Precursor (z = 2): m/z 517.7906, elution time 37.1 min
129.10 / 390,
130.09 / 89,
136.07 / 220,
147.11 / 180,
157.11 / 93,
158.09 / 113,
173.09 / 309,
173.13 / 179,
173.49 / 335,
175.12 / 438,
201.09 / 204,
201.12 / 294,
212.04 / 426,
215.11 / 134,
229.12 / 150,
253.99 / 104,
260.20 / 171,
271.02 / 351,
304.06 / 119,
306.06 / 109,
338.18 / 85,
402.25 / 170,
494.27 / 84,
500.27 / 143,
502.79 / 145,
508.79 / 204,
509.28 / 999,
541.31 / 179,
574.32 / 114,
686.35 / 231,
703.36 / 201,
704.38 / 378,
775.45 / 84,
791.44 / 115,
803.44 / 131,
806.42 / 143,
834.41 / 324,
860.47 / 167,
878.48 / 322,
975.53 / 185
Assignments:
imm(Y) 136.07
y1-H2O 157.11
y1-NH3 158.09
y1 175.12
y2-NH3 215.11
y4 494.27
prec-H2O^2+ 508.79
prec-NH3^2+ 509.28
b5 541.31
b6-H2O 686.35
b6 704.38
a7 775.45
y7 791.44
b7 803.44
b8 860.47
y8 878.48
Top candidate: RSSPIYVGR
Estimated probability: 0.99
Modifications: none | Elemental formula: C45H75N15O13 | Organism: Mus musculus

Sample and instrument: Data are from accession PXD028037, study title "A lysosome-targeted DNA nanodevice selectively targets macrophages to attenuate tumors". Derived from Mus musculus. Peptides were generated by digestion with trypsin. Note that the data were acquired on Orbitrap Fusion Lumos with HCD fragmentation.